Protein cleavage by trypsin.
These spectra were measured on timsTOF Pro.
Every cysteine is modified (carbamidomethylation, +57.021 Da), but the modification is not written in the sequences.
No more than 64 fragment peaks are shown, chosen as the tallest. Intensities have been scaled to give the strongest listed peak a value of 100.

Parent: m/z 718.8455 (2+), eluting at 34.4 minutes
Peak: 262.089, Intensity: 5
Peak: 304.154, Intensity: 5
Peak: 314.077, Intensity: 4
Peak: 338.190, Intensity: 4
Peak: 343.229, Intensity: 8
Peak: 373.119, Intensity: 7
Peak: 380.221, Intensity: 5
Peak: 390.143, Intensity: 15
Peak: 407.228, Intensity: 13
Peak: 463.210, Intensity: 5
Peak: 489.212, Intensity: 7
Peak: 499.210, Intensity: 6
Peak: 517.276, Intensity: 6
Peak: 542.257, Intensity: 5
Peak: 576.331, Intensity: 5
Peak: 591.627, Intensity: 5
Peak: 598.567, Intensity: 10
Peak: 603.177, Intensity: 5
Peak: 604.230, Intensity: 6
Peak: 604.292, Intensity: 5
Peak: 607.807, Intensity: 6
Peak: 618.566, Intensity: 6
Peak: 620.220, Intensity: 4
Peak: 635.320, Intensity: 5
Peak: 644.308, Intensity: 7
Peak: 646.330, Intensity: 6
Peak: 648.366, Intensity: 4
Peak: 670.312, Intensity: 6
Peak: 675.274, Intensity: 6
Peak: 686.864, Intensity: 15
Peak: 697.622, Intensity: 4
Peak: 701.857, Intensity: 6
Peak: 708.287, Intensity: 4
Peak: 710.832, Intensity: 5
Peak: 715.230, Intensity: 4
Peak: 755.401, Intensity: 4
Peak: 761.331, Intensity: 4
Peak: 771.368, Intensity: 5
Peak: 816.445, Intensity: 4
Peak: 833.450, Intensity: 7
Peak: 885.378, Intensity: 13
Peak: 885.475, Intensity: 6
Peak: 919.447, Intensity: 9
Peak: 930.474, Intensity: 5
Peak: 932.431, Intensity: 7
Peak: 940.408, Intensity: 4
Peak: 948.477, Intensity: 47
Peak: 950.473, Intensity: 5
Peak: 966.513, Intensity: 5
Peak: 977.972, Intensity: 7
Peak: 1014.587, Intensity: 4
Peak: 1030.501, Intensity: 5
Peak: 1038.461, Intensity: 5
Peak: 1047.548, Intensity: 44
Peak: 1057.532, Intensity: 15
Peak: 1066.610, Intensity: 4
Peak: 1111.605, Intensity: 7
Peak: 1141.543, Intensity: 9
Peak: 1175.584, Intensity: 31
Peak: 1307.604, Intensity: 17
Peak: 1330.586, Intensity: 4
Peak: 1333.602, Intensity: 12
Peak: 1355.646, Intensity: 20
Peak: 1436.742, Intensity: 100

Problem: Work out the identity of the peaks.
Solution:
407.228: y3
648.366: y5
833.450: y7
948.477: y8
1047.548: y9
1175.584: y10
262.089: b2
390.143: b3
489.212: b4
604.230: b5
517.276: y4-18
930.474: y8-18
1030.501: y9-17
1111.605: y10-64
373.119: b3-17
885.378: b8-17

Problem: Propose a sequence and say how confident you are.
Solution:
1) NM(ox)QVDNALQLM(ox)K, 0.99

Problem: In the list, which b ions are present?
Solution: b2, b3, b4 and b5.

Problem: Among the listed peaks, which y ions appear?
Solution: y3, y5, y7, y8, y9 and y10.

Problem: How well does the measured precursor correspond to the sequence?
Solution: -2.4 ppm, based on a calculated m/z of 718.8472.

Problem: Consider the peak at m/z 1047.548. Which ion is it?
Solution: mz=1047.548; ion=y9; description=the last 9 residues (VDNALQLMK), charge 1+